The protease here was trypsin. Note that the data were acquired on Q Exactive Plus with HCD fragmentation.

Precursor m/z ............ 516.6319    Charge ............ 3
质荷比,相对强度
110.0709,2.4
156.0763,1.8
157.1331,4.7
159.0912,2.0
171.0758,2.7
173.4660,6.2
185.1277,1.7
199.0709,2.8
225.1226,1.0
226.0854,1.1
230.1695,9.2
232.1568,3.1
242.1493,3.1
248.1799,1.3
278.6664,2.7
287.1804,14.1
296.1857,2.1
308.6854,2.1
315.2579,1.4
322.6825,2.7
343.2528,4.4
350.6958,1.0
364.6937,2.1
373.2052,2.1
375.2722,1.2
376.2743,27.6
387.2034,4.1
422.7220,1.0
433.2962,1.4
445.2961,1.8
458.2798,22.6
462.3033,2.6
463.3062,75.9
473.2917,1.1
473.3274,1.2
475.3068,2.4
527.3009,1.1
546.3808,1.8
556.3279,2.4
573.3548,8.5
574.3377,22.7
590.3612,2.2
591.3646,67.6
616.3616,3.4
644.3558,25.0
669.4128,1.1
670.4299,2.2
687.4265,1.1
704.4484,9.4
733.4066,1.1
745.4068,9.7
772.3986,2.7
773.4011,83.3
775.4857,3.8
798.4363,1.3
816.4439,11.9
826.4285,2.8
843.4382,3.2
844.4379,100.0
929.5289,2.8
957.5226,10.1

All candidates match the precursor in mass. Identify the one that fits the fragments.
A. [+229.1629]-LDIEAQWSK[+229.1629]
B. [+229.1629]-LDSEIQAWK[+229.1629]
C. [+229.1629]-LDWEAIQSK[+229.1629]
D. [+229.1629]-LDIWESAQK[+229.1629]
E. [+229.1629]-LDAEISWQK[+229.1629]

Choice C, [+229.1629]-LDWEAIQSK[+229.1629]. Matched b and y ions per candidate: 5 for A, 3 for B, 13 for C, 3 for D and 3 for E.

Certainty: 99%
Explained peaks: int AI-CO = 157.1331; W immonium = 159.0912; int AI = 185.1277; tag ion = 230.1695; y2++ = 232.1568; int IQ = 242.1493; y3-H2O++ = 287.1804; y3++ = 296.1857; a1+ = 315.2579; b1+ = 343.2528; y1+ = 376.2743; y2-H2O+ = 445.2961; b2+ = 458.2798; y2+ = 463.3062; y3-H2O+ = 573.3548; y3-NH3+ = 574.3377; y3+ = 591.3646; a3+ = 616.3616; b3+ = 644.3558; y4-NH3+ = 687.4265; y4+ = 704.4484; a4+ = 745.4068; b4+ = 773.4011; y5+ = 775.4857; a5+ = 816.4439; b5-H2O+ = 826.4285; b5+ = 844.4379; a6+ = 929.5289; b6+ = 957.5226